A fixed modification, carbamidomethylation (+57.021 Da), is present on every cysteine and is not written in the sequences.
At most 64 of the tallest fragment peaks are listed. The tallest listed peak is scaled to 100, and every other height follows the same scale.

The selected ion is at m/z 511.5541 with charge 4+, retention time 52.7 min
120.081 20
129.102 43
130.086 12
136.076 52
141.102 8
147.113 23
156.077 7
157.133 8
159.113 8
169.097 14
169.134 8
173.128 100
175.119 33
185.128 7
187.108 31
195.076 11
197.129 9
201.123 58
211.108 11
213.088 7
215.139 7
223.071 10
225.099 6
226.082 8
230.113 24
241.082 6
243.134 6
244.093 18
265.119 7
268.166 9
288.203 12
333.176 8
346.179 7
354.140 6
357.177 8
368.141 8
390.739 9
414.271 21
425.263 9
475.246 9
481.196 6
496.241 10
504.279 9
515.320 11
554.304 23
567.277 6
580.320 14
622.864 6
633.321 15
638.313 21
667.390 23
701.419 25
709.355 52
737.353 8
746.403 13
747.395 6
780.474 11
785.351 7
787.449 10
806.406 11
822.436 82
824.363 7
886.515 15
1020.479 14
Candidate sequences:
- TQKPPQKPAPAVVSVTPAVK [fairly high]
Modifications: none; Precursor error: -0.7 ppm; Backbone bonds with an ion: 6 of 19; From protein: Integrator complex subunit 12 (INTS12, Q96CB8); Protein's organism: Homo sapiens
Peak assignments: 129.102 y1-H2O, 701.419 y7, 230.113 b2, 147.113 y1, 414.271 y4, 130.086 y1-NH3, 515.320 y5, 159.113 y3++, 213.088 b2-NH3

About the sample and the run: The sample derives from Homo sapiens. Sample details: strain: MOLM-14; material: cells; genotype: NRAS G12C; extract: multiplexed kinase inhibitor bead enrichment. Enzymatic digestion was performed using trypsin. MS/MS on Q Exactive HF, fragmentation by HCD.